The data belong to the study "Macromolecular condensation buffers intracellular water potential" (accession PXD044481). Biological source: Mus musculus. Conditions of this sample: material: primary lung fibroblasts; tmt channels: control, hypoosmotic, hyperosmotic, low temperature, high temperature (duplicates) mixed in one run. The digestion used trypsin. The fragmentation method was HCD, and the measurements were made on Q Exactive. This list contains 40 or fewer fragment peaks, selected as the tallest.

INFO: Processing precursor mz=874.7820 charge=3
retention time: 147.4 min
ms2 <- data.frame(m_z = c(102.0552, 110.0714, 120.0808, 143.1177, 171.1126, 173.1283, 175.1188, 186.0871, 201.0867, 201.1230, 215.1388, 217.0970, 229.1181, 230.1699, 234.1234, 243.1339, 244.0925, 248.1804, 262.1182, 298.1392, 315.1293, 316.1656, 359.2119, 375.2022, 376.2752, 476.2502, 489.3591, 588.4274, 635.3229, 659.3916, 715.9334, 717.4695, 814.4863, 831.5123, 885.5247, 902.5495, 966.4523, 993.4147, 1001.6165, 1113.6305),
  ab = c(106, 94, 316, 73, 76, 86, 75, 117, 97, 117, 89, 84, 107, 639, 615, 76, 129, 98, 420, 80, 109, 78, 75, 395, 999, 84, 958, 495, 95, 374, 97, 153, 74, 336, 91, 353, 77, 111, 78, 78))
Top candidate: NFLTEDSADLDSIEAVANEVLK(tmt)
Estimated confidence: almost certain, 99%
Elemental formula: C111[13C]4H185N26[15N]O42 | Backbone bonds with an ion: 11 of 21 | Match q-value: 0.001 | Protein's organism: Mus musculus | Measured neutral mass: 2621.324 Da | Order taken from the database: N1-F2, E5-D9, L10-A15
Peaks accounted for: 376.28 [y1] | 489.36 [y2] | 588.43 [y3] | 717.47 [y4] | 831.51 [y5] | 902.55 [y6] | 1001.62 [y7] | 262.12 [b2] | 375.20 [b3] | 476.25 [b4] | 993.41 [b9] | 814.49 [y5-NH3] | 885.52 [y6-NH3] | 234.12 [a2] | 143.12 [int AV-CO] | 171.11 [int AV] | 173.13 [int SI-CO] | 186.09 [int AN] | 201.09 [int EA] | 201.12 [int SI] | 215.14 [int LT] | 229.12 [int DL] | 243.13 [int IE] | 244.09 [int NE] | 315.13 [int ANE] | 102.06 [immonium E] | 120.08 [immonium F] | 230.17 [whole tag]